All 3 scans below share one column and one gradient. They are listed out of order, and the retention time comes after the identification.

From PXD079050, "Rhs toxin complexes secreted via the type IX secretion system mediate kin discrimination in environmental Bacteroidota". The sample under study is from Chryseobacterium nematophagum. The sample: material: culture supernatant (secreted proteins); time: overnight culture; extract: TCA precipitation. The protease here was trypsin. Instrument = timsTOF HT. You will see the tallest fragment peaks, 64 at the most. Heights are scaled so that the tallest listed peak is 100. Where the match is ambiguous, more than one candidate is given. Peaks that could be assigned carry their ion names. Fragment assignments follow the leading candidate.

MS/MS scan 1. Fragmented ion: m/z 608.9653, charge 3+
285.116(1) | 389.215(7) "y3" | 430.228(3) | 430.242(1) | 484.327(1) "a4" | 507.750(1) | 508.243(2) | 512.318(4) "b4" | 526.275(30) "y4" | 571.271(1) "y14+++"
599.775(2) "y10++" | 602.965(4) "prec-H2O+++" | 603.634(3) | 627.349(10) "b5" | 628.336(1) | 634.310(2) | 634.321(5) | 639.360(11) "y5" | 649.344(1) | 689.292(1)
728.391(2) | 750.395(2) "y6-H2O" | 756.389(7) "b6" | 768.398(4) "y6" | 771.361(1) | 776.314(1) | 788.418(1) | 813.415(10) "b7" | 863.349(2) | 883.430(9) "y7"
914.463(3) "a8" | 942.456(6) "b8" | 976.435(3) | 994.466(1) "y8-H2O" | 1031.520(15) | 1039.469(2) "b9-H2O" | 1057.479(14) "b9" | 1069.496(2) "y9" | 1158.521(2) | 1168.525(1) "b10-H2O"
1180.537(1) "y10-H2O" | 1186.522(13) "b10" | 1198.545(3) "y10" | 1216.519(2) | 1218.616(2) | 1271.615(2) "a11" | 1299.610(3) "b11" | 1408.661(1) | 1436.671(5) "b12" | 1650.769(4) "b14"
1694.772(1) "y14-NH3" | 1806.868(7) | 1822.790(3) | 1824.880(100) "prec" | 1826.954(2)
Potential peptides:
  IREIDEGEDEIHVDR | very strong
RT (min): 27.4

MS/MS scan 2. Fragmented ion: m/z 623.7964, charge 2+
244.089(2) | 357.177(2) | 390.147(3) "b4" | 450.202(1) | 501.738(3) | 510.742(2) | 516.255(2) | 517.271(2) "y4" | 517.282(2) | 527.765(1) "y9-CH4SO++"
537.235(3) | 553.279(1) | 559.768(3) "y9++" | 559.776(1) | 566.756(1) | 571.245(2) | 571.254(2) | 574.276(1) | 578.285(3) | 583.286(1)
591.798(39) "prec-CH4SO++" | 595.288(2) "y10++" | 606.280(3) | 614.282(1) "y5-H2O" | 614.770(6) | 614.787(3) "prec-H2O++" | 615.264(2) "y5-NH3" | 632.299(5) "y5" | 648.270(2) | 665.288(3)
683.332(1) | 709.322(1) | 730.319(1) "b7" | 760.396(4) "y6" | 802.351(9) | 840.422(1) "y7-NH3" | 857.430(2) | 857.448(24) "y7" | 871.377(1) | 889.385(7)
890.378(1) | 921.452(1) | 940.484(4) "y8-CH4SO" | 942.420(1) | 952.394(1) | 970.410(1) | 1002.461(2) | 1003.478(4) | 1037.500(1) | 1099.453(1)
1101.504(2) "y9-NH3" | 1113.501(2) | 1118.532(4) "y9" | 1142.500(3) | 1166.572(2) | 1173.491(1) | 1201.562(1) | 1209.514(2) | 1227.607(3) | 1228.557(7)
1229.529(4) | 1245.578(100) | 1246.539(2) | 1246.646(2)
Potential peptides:
  GANM(ox)PKDNVER | very strong
RT (min): 15.3

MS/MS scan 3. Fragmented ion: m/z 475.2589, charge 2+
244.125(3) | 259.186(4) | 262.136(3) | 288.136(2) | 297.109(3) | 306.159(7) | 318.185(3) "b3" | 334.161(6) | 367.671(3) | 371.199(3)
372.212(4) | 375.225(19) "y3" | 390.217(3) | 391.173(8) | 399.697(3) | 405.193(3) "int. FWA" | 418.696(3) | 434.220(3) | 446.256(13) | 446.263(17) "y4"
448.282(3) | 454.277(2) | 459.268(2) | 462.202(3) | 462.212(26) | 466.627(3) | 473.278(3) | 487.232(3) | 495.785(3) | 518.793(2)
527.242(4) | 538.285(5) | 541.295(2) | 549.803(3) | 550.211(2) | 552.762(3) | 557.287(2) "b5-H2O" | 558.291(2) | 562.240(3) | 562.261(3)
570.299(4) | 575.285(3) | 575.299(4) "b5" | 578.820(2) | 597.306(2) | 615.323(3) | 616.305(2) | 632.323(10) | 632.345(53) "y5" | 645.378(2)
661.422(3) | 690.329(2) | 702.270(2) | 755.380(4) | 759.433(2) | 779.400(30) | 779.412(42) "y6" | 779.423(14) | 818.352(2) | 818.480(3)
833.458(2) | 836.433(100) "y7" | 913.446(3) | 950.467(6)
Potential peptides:
  LGFWAIDK | very strong
RT (min): 45.2